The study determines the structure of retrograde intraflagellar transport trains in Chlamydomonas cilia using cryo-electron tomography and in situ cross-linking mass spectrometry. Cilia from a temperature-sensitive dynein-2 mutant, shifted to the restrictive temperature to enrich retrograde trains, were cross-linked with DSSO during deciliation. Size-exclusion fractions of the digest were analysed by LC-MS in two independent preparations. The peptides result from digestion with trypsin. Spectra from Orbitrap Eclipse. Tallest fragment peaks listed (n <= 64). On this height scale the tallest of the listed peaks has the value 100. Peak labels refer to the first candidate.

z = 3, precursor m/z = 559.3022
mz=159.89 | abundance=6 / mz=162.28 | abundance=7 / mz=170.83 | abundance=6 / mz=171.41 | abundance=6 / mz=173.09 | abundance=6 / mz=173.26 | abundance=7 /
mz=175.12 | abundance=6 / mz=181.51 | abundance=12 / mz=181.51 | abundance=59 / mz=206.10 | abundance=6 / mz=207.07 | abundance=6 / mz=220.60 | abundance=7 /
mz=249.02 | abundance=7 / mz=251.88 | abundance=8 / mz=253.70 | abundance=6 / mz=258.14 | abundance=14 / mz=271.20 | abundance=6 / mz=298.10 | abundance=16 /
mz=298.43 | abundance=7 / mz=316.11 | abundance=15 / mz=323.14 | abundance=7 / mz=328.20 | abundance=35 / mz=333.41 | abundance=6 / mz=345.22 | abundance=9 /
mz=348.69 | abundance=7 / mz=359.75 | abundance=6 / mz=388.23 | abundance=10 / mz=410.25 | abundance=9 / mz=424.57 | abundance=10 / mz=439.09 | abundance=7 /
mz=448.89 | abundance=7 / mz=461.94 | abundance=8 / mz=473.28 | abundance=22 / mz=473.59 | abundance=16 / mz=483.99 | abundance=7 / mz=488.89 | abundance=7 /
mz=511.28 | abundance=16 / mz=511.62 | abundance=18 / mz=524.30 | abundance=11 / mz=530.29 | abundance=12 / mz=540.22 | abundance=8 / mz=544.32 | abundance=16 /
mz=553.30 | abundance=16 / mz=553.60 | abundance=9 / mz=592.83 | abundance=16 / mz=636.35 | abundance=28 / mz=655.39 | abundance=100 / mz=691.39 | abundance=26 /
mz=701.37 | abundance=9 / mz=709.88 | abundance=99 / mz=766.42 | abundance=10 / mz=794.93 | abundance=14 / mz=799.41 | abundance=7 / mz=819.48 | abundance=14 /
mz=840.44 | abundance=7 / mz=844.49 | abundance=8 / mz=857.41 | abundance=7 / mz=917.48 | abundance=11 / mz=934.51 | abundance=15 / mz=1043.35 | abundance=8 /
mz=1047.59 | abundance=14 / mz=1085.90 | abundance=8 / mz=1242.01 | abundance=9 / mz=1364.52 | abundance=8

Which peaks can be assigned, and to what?
175.12 → y1
345.22 → y3
473.28 → y4
544.32 → y5
691.39 → y6
819.48 → y7
410.25 → y7++
934.51 → y8
1047.59 → y9
524.30 → y9++
592.83 → y10++
636.35 → y11++
709.88 → y12++
473.59 → y12+++
766.42 → y13++
511.28 → y13+++
794.93 → y14++
530.29 → y14+++
258.14 → b3
857.41 → b8
328.20 → y3-NH3
917.48 → y8-NH3
701.37 → y12-NH3++
553.30 → parent-H2O+++
511.62 → y13+++ 13C

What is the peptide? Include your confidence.
SGIFSHIDKFAQVAR
Chance of being right: 0.99